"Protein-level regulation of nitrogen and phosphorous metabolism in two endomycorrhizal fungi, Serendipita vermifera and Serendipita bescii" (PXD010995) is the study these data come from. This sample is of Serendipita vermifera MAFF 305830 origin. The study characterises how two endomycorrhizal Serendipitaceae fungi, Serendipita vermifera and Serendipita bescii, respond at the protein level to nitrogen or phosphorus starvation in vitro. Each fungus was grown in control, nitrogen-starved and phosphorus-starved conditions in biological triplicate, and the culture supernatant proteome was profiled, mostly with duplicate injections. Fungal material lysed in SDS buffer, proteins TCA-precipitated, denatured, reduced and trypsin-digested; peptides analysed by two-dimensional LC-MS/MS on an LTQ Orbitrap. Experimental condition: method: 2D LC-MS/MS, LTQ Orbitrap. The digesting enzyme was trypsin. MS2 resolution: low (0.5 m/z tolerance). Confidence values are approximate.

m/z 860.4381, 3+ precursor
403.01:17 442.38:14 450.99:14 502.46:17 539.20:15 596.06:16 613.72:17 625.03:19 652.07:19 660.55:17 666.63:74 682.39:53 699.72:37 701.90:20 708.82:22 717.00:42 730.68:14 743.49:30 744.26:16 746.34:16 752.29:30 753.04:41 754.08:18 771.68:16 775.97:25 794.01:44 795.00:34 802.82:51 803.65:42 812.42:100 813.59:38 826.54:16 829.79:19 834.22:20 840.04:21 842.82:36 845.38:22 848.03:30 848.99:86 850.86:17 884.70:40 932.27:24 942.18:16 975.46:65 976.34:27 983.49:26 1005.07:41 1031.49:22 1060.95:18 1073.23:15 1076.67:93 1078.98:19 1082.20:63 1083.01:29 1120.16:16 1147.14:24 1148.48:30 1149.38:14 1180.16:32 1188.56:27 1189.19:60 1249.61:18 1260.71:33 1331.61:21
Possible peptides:
#1 FIRPPYGSINDATATYIQQ[Deamidated]THGK (75%)
#2 FIRPPYGSINDATATYIQ[Deamidated]QTHGK (25%)
Positional isomers that this scan does not fully resolve.
From protein: Carbohydrate-binding module family 50 protein (M408DRAFT_236138, A0A0C2X035)
Species: Serendipita vermifera
Neutral mass: 2578.292 Da
Annotation for the first candidate:
812.42	y7
1076.67	y9
666.63	b12 2+
975.46	y8
1082.20	y20 2+
802.82	b15 2+
717.00	b13 2+
1005.07	b18 2+
884.70	b16 2+
813.59	y7 iso1
1260.71	b11
743.49	b14-H2O 2+
1188.56	b21 2+
976.34	y8 iso1
932.27	b17-H2O 2+
1031.49	b9
1331.61	b12
625.03	y11 2+
660.55	y12 2+
1120.16	b20 2+
1073.23	y20-H2O 2+
442.38	y4